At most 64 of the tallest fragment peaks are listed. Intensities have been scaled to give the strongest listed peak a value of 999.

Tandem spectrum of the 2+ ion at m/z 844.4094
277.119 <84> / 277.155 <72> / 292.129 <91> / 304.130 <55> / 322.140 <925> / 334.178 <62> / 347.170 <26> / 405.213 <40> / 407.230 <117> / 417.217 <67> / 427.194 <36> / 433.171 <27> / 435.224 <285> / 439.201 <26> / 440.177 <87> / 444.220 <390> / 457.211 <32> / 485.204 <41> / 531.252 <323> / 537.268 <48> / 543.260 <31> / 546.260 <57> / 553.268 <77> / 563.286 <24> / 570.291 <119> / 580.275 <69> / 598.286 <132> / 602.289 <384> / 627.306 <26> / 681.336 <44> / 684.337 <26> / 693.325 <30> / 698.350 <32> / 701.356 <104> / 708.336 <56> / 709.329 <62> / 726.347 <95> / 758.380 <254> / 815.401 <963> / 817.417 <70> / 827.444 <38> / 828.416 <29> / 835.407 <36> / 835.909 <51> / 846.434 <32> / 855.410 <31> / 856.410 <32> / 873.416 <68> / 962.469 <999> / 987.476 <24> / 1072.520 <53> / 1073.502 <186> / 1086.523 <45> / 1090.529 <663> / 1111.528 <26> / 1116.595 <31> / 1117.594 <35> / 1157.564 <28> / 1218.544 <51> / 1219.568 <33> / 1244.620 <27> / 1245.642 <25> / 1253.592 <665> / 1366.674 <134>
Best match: TGYLYQFGGVASPDGR
Confidence: near certain
Modifications: none
Formula: C76H110N20O24
Calculated mass: 1686.8002 Da
Precursor mass error: +2.4 ppm
Intensity explained: 88%
Bonds covered: 11 of 15
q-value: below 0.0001
From protein: Polyketide synthase type I (MXAN_3619, Q1D6B7)
Protein positions: 262-277
Neutral mass: 1686.804 Da
Ion assignments:
| m/z | ion |
|---|---|
| 962.469 | y10 |
| 815.401 | y9 |
| 322.140 | b3 |
| 1253.592 | y12 |
| 1090.529 | y11 |
| 444.220 | y4 |
| 602.289 | y6 |
| 531.252 | y5 |
| 435.224 | b4 |
| 758.380 | y8 |
| 1073.502 | y11-NH3 |
| 1366.674 | y13 |
| 598.286 | b5 |
| 570.291 | a5 |
| 407.230 | a4 |
| 701.356 | y7 |
| 726.347 | b6 |
| 292.129 | YQ internal |
| 277.155 | YL internal |
| 580.275 | b5-H2O |
| 873.416 | b7 |
| 417.217 | b4-H2O |
| 334.178 | GYL internal |
| 708.336 | b6-H2O |
| 304.130 | b3-H2O |
| 1072.520 | y11-H2O |
| 835.909 | prec-H2O++ isotope |
| 1086.523 | b10 |
| 405.213 | LYQ internal |
| 835.407 | prec-H2O++ |
| 427.194 | y4-NH3 |
| 856.410 | b7-H2O isotope |
| 698.350 | a6 |
| 855.410 | b7-H2O |
| 1157.564 | b11 |
| 439.201 | YQF internal |
| 347.170 | y3 |
| 684.337 | y7-NH3 |

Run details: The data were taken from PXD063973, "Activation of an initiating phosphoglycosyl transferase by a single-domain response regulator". The origin of the sample is Myxococcus xanthus DK 1622. The sample: strain: DK1622 background; material: cells. Digestion enzyme: trypsin. Acquired on Orbitrap Exploris 480 with HCD.